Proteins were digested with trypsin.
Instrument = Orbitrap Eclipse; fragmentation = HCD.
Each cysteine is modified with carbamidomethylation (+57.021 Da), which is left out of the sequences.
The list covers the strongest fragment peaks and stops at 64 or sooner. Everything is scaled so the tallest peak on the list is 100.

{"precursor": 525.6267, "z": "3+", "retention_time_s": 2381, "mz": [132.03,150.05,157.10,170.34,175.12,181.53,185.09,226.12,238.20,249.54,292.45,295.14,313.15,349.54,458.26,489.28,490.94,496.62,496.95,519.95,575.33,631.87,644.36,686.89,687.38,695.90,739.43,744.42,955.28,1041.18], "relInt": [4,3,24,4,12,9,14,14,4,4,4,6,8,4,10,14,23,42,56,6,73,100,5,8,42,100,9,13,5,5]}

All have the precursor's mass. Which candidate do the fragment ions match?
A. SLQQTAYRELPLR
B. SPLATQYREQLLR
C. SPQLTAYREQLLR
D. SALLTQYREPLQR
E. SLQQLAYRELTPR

C
Matching b and y ions: 2 for A, 5 for B, 8 for C, 2 for D and 2 for E.

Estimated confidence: very high, 99%
Marked peaks: 175.12 y1 +R | 489.28 y7^2 | 575.33 y9^2 +TA | 631.87 y10^2 +L | 695.90 y11^2 +Q | 744.42 y12^2 +P | 496.62 y12^3 | 185.09 b2 +SP | 313.15 b3 +Q | 686.89 y11-H2O^2 | 687.38 y11-NH3^2 | 295.14 b3-H2O | 157.10 a2 | 519.95 parent-NH3^3 | 226.12 PQ internal | 496.95 y12^3 M+1